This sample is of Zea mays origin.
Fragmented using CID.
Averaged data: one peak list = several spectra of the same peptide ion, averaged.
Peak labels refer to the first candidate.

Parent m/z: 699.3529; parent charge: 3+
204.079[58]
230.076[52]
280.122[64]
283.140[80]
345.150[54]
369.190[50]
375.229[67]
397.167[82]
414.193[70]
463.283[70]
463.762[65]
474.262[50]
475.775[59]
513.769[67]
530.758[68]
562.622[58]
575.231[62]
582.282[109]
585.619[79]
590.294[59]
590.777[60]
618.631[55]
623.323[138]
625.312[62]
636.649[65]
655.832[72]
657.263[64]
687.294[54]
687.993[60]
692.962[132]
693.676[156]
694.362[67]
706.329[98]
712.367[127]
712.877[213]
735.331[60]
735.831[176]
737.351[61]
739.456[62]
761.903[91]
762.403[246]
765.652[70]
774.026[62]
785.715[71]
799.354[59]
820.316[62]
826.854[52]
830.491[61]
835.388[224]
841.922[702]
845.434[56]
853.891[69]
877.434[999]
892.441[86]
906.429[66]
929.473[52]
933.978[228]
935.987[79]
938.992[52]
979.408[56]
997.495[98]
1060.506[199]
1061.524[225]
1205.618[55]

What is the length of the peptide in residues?
Residue count: 19.

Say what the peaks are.
y16++ 877.434, y15++ 841.922, y17++ 933.978, y10 isotope 1061.524, y13++ isotope 712.877, y10 1060.506, parent-NH3+++ 693.676, y13++ 712.367, y6 706.329, y14++ 761.903, b4-NH3 397.167, y12++ 655.832, b4 414.193, y10++ 530.758, y3 375.229, y8 906.429, y11-NH3++ 590.777, y11-H2O++ 590.294, y6-NH3++ 345.150, b2 230.076

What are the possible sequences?
#1 DNIAC(+57.02)VLLHPGTVDTDLSR (confidence 99%)

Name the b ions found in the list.
b2 and b4.